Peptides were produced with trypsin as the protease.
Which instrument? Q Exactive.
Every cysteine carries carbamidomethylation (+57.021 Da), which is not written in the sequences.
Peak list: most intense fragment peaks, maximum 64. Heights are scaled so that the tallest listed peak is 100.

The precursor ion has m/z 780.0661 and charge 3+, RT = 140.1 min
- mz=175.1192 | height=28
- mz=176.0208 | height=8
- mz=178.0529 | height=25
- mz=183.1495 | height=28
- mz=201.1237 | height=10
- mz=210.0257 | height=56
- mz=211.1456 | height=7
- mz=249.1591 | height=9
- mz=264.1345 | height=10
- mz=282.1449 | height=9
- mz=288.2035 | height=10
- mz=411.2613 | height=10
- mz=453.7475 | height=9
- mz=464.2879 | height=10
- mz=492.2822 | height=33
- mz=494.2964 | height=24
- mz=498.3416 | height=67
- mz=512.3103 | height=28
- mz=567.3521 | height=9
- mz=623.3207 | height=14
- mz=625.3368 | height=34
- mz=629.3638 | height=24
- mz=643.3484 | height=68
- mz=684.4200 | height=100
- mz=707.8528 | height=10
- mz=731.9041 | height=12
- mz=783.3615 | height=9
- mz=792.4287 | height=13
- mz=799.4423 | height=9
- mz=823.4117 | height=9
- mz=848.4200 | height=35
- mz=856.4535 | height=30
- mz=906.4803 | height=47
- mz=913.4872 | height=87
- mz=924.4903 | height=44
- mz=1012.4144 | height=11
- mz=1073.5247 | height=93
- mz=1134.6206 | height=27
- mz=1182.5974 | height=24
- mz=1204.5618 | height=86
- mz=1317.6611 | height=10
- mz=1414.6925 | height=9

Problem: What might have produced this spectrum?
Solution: TPSLLMPPSPIMCGGDWPLLR
Estimated probability: 0.99
Also possible: none

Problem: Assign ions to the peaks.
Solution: 175.12 y1, 183.15 internal-PI-CO, 201.12 internal-SL, 211.15 internal-PI, 264.13 internal-PPS-H2O, 282.14 internal-PPS, 288.20 y2, 411.26 internal-PSLL, 492.28 internal-PPSPI, 494.30 b5-H2O, 498.34 y4, 512.31 b5, 623.32 internal-PPSPIM, 625.34 b6-H2O, 643.35 b6, 684.42 y5, 707.85 y12++, 799.44 y6, 848.42 y15++, 856.45 y7, 906.48 b9-H2O, 913.49 y8, 924.49 b9, 1073.52 y9, 1134.62 b11, 1204.56 y10, 1317.66 y11, 1414.69 y12

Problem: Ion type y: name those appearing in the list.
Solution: y1, y2, y4, y5, y6, y7, y8, y9, y10, y11, y12 and y15.

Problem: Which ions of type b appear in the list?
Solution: b5, b6, b9 and b11.

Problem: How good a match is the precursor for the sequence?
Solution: +3.5 ppm, based on a calculated m/z of 780.0634.

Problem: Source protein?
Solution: Coatomer subunit alpha-2 (At2g21390, Q9SJT9), residues 792 to 812; the same sequence is also encoded elsewhere (other genes: 1).